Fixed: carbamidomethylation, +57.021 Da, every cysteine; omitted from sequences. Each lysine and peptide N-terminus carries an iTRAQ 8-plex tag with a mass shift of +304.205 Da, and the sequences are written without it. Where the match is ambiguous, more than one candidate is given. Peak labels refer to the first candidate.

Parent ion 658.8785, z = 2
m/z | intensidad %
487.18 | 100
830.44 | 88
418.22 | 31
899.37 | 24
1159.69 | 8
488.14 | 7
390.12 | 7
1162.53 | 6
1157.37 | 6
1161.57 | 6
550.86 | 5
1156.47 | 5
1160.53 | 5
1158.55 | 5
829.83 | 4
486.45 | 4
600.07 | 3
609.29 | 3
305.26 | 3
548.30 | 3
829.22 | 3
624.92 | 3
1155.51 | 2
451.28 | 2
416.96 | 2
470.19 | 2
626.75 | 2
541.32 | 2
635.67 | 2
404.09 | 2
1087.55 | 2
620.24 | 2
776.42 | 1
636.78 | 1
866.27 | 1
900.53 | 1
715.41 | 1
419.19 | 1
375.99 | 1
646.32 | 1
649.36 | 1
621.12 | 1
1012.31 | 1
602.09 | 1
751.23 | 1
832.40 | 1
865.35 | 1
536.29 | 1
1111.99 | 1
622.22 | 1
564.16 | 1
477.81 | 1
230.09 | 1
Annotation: y3 +NTR 390.12 | y4 +P 487.18 | y8 899.37 | b1 +L 418.22 | b5 830.44 | b1 iso1 419.19 | y4 iso1 488.14 | y8 iso1 900.53
Proposed peptide: LPSIDPNTR
Probability correct: 0.90
Mods: only the fixed ones | Calculated mass: 1315.7403 Da | Cleavages seen: 3 of 8 | Protein match: Nucleolar GTP-binding protein 1 (NOG1, Q02892) | Protein positions: 160-168 | Species: Saccharomyces cerevisiae | Order not fixed by the main ion series: P2-D5, N7-R9

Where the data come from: Organism of origin: Saccharomyces cerevisiae. Yeast digests labelled with TMTpro following the SL-TMT protocol; analysed on Orbitrap Fusion/Fusion Lumos by real-time search SPS-MS3 or high-resolution MS2. Digestion: trypsin. Ion dissociation was performed by CID. Fragment m/z values are accurate only to about 0.5.